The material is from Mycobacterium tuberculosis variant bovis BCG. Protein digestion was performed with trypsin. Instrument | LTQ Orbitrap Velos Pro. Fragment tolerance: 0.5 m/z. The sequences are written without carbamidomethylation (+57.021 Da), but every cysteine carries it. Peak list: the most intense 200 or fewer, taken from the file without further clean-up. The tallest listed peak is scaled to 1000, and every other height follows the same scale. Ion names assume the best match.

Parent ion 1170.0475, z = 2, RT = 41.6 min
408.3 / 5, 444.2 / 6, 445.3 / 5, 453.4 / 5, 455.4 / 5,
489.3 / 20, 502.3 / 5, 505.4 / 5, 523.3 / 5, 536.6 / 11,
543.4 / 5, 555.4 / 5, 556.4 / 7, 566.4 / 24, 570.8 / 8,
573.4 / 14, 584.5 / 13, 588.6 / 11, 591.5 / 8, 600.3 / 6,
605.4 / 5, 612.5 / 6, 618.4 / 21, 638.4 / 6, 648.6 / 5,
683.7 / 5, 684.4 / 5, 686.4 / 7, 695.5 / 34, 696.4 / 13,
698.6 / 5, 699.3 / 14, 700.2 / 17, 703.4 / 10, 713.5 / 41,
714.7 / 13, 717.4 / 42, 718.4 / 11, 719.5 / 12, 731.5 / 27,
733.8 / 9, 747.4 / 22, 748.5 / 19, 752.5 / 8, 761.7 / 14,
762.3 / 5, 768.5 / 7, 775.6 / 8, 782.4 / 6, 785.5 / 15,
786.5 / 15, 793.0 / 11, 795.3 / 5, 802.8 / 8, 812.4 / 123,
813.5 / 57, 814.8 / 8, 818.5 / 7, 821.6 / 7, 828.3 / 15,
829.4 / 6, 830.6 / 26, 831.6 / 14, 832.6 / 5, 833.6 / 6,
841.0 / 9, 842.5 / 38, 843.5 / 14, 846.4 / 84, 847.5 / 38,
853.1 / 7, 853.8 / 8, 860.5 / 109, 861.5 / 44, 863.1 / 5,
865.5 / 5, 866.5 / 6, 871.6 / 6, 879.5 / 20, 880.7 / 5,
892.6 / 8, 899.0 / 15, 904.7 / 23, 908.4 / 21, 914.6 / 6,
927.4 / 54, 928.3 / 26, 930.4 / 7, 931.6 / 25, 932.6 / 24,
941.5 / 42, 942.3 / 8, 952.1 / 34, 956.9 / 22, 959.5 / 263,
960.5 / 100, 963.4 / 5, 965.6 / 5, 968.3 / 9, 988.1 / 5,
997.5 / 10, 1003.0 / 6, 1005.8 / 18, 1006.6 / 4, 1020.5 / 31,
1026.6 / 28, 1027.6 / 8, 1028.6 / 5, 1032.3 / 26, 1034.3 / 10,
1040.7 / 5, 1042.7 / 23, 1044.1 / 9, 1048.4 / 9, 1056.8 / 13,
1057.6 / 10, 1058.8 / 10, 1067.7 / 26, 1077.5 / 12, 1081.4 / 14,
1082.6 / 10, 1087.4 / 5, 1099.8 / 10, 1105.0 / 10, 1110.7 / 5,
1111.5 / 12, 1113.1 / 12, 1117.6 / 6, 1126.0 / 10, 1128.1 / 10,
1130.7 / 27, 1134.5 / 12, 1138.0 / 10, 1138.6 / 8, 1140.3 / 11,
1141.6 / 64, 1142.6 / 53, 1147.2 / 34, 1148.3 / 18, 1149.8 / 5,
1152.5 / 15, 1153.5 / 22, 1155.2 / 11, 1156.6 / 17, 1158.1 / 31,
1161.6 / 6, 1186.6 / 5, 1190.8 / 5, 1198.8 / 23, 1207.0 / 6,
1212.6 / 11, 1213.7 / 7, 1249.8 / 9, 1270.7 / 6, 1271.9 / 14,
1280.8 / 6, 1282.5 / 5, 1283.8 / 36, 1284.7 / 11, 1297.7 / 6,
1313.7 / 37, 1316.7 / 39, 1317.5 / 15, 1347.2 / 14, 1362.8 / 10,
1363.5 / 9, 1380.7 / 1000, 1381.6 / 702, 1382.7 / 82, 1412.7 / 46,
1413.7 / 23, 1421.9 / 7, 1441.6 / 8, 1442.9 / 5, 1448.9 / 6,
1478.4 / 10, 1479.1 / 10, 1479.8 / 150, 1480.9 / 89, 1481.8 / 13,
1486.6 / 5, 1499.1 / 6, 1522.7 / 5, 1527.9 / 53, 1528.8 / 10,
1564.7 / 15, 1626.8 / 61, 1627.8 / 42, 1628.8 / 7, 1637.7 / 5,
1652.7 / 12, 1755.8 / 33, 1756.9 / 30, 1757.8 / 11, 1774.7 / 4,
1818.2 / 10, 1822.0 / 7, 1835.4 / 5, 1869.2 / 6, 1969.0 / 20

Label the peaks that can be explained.
812.4  y6
927.4  y7
1026.6  y8
1141.6  y9
1283.8  y11
1380.7  y12
1479.8  y13
1626.8  y14
1755.8  y15
713.5  b6
860.5  b7
959.5  b8
1198.8  b11
1313.7  b12
1412.7  b13
1527.9  b14
566.4  b5-H2O
695.5  b6-H2O
842.5  b7-H2O
941.5  b8-H2O
931.6  a8
696.4  b6-H2O isotope
813.5  y6 isotope
843.5  b7-H2O isotope
861.5  b7 isotope
928.3  y7 isotope
960.5  b8 isotope
1027.6  y8 isotope
1142.6  y9 isotope
1284.7  y11 isotope
1381.6  y12 isotope
1413.7  b13 isotope
1480.9  y13 isotope
1528.8  b14 isotope
1627.8  y14 isotope
1756.9  y15 isotope

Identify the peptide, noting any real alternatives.
* EIEVLEFVPAADVDPM[+15.9949]MFDR [fairly confident, 85%]
* EIEVLEFVPAADVDPMM[+15.9949]FDR [doubtful, 15%]
The fragments leave the site open.

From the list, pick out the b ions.
b6, b7, b8, b11, b12, b13 and b14.

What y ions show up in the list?
y6, y7, y8, y9, y11, y12, y13, y14 and y15.

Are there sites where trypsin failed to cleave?
Zero missed sites.

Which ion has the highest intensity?
m/z 1380.7 is labelled y12, which refers to the last 12 residues (PAADVDPMMFDR), charge 1+.